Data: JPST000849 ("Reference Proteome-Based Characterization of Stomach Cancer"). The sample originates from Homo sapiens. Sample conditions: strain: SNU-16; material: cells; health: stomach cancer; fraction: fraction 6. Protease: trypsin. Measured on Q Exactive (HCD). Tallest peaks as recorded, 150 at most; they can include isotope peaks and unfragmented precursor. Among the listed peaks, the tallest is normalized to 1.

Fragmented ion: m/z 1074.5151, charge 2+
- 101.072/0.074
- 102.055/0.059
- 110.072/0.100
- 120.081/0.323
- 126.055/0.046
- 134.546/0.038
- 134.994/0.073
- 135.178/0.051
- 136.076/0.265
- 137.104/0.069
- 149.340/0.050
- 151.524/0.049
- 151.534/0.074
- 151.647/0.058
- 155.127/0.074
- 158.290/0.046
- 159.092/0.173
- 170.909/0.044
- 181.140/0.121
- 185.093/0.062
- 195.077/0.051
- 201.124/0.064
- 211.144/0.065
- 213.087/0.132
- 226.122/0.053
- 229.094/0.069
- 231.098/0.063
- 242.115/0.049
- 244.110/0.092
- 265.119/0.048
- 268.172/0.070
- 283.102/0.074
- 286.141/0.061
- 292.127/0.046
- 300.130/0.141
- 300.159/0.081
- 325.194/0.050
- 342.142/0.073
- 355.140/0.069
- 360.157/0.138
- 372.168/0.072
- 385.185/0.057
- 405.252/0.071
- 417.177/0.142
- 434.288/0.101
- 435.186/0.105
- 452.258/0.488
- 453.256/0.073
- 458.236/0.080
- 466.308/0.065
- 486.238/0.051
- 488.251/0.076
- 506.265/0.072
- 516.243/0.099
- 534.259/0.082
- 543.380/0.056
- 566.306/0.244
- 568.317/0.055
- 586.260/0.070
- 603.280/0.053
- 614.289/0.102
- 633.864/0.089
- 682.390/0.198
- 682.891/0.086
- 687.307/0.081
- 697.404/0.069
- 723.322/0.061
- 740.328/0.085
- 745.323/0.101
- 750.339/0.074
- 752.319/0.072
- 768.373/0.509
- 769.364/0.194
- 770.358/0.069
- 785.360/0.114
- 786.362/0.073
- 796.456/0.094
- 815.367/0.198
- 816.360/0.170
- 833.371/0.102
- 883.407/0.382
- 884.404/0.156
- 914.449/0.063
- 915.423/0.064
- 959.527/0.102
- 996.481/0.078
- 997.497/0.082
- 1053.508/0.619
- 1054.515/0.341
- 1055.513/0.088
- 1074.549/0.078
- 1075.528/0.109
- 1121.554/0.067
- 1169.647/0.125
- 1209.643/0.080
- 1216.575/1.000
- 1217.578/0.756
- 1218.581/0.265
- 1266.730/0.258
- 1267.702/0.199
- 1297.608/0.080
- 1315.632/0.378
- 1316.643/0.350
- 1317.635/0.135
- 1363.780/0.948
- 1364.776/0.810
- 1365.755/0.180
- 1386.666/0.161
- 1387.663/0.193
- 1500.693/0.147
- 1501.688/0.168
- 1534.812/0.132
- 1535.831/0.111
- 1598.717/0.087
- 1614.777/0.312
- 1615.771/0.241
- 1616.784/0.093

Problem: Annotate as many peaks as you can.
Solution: y1 = 181.140, y2 = 268.172, y4 = 452.258, y5 = 566.306, y7 = 768.373, y8 = 883.407, y9 = 996.481, y10 = 1053.508, y11 = 1216.575, y12 = 1315.632, y13 = 1386.666, y14 = 1500.693, y15 = 1614.777, b2 = 231.098, b4 = 435.186, b5 = 534.259, b8 = 833.371, y12-H2O = 1297.608, b2-H2O = 213.087, b3-H2O = 360.157, b4-H2O = 417.177, b5-H2O = 516.243, b7-NH3 = 745.323, b8-H2O = 815.367, b8-NH3 = 816.360, b9-H2O = 914.449, b9-NH3 = 915.423, a1 = 102.055, internal-PS = 185.093, internal-NN = 229.094, internal-GID = 286.141, internal-NNA = 300.130, internal-GVNN = 385.185, immonium F = 120.081, immonium Y = 136.076, y8 isotope = 884.404, y10 isotope = 1054.515, y10 2nd isotope = 1055.513, y11 isotope = 1217.578, y11 2nd isotope = 1218.581, y12 isotope = 1316.643, y13 isotope = 1387.663, y14 isotope = 1501.688, y15 isotope = 1615.771, y15 2nd isotope = 1616.784

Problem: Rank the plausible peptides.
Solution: ETFGVNNAVYGIDAMNPSSR[Label:13C(6)]
Confidence: almost certain
Competing matches: none